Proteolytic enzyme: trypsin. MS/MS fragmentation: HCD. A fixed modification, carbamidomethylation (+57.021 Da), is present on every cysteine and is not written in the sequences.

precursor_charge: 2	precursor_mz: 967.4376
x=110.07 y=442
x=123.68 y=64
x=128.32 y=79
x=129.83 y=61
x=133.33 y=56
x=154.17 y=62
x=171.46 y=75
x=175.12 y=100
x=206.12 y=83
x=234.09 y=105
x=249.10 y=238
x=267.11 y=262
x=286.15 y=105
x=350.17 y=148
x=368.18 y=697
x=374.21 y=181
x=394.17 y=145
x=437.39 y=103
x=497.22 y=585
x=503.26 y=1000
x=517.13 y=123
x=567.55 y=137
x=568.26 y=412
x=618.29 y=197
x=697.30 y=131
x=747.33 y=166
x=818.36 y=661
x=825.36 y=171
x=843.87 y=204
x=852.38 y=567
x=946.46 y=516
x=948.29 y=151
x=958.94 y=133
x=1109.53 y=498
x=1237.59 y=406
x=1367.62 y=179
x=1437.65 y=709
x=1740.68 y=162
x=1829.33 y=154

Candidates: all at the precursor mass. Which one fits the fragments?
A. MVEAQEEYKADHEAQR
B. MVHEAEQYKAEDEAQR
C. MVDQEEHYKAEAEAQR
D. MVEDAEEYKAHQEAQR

Answer: B (MVHEAEQYKAEDEAQR). How many b and y ions does each candidate match? 4 for A, 16 for B, 4 for C and 4 for D.

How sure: confident
Peak annotations: Imm-H = 110.07 | y1+ = 175.12 | internal HE-H2O = 249.10 | internal HE = 267.11 | y2-NH3+ = 286.15 | b3-H2O+ = 350.17 | b3+ = 368.18 | y3+ = 374.21 | b4+ = 497.22 | y4+ = 503.26 | b5+ = 568.26 | y5+ = 618.29 | b6+ = 697.30 | y6+ = 747.33 | y7+ = 818.36 | b7+ = 825.36 | y14-NH3++ = 843.87 | y14++ = 852.38 | y8+ = 946.46 | precursor-NH3++ = 958.94 | y9+ = 1109.53 | y10+ = 1237.59 | y12+ = 1437.65